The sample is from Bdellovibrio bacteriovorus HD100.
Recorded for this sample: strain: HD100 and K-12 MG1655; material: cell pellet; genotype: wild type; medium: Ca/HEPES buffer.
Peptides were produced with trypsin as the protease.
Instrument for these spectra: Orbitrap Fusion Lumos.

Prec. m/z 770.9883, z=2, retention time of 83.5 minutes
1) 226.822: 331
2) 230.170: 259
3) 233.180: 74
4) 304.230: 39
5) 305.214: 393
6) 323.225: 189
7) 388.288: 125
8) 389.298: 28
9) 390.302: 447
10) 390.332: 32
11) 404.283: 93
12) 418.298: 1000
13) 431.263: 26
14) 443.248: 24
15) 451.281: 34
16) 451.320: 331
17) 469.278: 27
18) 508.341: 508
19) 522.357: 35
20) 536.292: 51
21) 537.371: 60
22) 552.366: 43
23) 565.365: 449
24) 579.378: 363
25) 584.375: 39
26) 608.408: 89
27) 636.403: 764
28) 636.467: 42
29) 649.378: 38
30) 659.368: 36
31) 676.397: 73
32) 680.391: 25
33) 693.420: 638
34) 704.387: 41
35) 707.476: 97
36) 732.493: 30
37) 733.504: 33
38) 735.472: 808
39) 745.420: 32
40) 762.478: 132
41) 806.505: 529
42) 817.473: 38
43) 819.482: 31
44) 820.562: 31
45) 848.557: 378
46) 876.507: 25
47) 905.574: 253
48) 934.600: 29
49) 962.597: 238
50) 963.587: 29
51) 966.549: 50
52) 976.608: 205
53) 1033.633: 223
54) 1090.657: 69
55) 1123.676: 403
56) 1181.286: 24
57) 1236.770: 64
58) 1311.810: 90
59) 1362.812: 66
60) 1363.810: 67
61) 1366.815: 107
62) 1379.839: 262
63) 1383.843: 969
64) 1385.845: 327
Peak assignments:
* 451.320 = y(1)
* 508.341 = y(2)
* 579.378 = y(3)
* 693.420 = y(4)
* 806.505 = y(5)
* 905.574 = y(6)
* 976.608 = y(7)
* 1123.676 = y(8)
* 418.298 = b(1)
* 565.365 = b(2)
* 636.403 = b(3)
* 735.472 = b(4)
* 848.557 = b(5)
* 962.597 = b(6)
* 1033.633 = b(7)
* 1090.657 = b(8)
* 676.397 = y(4)-NH3
* 390.302 = a(1)
* 537.371 = a(2)
* 608.408 = a(3)
* 707.476 = a(4)
* 820.562 = a(5)
* 934.600 = a(6)
* 762.478 = precursor-NH3^2+
* 431.263 = int(FAVI)
* 305.214 = tag ion
Hits:
1. (+304.21)-IFAVINAGK(+304.21), 0.99
PTMs: a TMTpro tag on the N-terminus and a TMTpro tag on K9; Formula: C60[13C]14H123N13[15N]4O17; Mass error: -0.9 ppm; Bonds covered: 8 of 8; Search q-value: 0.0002; Source protein: Uncharacterized protein (Bd1103, Q6MNX4); Protein positions: 97-105; Precursor neutral mass: 1539.962 Da; Order not shown by the fragments: none